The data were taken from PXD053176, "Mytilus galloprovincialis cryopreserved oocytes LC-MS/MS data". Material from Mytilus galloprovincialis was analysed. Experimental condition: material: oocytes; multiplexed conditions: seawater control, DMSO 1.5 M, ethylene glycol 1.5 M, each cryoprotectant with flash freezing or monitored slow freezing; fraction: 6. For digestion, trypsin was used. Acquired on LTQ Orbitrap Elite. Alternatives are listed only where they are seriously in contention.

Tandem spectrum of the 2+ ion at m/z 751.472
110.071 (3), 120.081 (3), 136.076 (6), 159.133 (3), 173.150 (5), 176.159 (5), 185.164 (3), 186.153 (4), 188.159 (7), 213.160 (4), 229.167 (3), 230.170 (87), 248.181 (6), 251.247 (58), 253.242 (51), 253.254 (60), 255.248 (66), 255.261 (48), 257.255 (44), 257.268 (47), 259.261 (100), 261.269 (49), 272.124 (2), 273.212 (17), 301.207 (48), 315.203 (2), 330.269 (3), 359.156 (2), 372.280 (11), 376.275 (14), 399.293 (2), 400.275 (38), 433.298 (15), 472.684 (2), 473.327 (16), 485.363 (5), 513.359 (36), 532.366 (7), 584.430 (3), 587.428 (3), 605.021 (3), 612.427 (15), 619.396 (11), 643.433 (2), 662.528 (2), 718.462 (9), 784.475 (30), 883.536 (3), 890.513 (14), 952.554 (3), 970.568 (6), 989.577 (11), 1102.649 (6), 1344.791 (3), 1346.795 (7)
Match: [TMT6plex]-AVLVGDVSVGK[TMT6plex]
ID confidence: very high, 99%
Elemental formula: C62[13C]8H122N14[15N]2O19 | Matched intensity: 38% | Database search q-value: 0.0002 | Measured neutral mass: 1500.929 Da | Residues the ladder does not order: G5-D6
What each peak is: 230.170 -> intact tag, 272.124 -> int(VGD), 273.212 -> a1, 301.207 -> b1, 359.156 -> int(GDVS), 372.280 -> a2, 376.275 -> y1, 400.275 -> b2, 433.298 -> y2, 485.363 -> a3, 513.359 -> b3, 532.366 -> y3, 584.430 -> a4, 612.427 -> b4, 619.396 -> y4, 718.462 -> y5, 784.475 -> b6, 883.536 -> b7, 890.513 -> y7, 970.568 -> b8, 989.577 -> y8